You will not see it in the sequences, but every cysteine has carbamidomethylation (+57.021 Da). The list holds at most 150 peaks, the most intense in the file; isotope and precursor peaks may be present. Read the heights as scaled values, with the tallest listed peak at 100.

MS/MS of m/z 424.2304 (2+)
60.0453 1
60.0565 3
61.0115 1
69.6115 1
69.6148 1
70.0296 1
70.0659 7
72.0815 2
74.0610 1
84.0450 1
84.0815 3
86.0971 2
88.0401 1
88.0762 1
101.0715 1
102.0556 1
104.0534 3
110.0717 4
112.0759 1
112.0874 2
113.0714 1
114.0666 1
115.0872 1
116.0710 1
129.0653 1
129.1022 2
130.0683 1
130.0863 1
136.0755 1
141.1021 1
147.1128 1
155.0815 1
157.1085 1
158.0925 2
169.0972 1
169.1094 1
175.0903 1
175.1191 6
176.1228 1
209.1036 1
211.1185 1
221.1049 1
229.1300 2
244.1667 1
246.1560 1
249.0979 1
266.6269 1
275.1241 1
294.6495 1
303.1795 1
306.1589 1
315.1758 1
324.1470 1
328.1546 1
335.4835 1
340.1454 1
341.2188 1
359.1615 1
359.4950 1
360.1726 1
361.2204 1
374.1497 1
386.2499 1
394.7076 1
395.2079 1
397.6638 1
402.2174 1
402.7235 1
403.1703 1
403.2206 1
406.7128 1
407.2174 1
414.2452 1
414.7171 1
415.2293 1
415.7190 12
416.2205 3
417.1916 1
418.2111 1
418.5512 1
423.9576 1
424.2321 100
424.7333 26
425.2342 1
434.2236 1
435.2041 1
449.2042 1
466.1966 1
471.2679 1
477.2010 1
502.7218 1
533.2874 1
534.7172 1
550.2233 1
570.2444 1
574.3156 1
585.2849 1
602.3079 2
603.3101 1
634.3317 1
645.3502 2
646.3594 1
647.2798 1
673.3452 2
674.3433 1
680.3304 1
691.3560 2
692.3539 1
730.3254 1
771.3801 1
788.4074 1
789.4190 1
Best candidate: RGTVGMAR
Posterior probability: 0.99
Other candidates: n/a
Molecular formula: C33H62N14O10S | Calculated mass: 846.4494 Da | Bonds covered: 7 of 7 | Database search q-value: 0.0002 | Stretches of unproven order: none
Peak labels: immonium V at 72.0815, immonium T at 74.0610, immonium M at 104.0534, immonium R-NH3 at 112.0874, y1-H2O at 157.1085, y1-NH3 at 158.0925, y1 at 175.1191, y1 isotope at 176.1228, y2-NH3 at 229.1300, y2 at 246.1560, b3 at 315.1758, y3-NH3 at 360.1726, a4 at 386.2499, b4 at 414.2452, precursor-H2O++ at 415.2293, precursor-NH3++ at 415.7190, precursor-NH3++ isotope at 416.2205, y4-NH3 at 417.1916, precursor++ at 424.2321, precursor++ isotope at 424.7333, precursor++ 2nd isotope at 425.2342, b5 at 471.2679, y5 at 533.2874, a6 at 574.3156, b6-NH3 at 585.2849, b6 at 602.3079, b6 isotope at 603.3101, y6 at 634.3317, a7 at 645.3502, a7 isotope at 646.3594, b7 at 673.3452, b7 isotope at 674.3433, y7 at 691.3560, y7 isotope at 692.3539

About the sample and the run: This one is from Methylocystis hydrogenophila. Experimental condition: strain: SC2; material: cells. The digesting enzyme was trypsin. Spectrometer: Q Exactive.